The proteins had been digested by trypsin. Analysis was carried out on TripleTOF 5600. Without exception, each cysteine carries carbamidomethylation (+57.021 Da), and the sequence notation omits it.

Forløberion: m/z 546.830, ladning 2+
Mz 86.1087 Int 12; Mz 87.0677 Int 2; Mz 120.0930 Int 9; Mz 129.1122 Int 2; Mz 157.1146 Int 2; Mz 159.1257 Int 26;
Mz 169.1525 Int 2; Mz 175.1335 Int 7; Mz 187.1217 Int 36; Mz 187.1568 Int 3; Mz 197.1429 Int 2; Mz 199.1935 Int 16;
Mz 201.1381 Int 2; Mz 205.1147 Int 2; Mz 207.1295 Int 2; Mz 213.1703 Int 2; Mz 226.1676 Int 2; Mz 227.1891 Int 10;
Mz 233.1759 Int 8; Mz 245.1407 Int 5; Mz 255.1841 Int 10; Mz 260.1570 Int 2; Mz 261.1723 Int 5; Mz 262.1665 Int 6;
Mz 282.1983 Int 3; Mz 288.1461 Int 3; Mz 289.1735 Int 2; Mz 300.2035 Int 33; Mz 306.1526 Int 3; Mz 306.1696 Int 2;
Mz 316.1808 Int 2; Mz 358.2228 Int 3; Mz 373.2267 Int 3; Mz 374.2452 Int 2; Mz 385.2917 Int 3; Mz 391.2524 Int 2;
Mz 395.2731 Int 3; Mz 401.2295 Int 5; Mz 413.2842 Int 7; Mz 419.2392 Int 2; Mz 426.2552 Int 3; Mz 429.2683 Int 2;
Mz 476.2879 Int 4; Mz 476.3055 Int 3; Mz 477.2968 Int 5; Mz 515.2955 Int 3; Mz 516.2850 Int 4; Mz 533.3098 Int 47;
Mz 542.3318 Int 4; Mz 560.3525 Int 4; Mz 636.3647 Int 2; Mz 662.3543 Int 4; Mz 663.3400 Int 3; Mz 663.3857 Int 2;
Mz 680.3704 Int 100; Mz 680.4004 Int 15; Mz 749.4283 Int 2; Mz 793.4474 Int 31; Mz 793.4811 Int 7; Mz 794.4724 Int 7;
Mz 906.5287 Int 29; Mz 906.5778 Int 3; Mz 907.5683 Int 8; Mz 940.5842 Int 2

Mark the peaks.
476.2879 y4, 533.3098 y5 +G, 680.3704 y6 +F, 793.4474 y7 +L, 906.5287 y8 +L, 300.2035 b3 +SVL, 413.2842 b4 +L, 560.3525 b5 +F, 358.2228 y3-NH3, 515.2955 y5-H2O, 516.2850 y5-NH3, 662.3543 y6-H2O, 663.3400 y6-NH3, 395.2731 b4-H2O, 542.3318 b5-H2O, 306.1526 internal-FGT, 374.2452 internal-LLF, 419.2392 internal-LFGT, 129.1122 Imm-R

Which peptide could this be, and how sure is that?
SVLLFGTISR [99%]

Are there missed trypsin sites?
None present.

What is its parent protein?
Delta-aminolevulinic acid dehydratase (MS3_00003968, A0A6A5DZ05), residues 85 to 94; it is shared, with other genes numbering 1.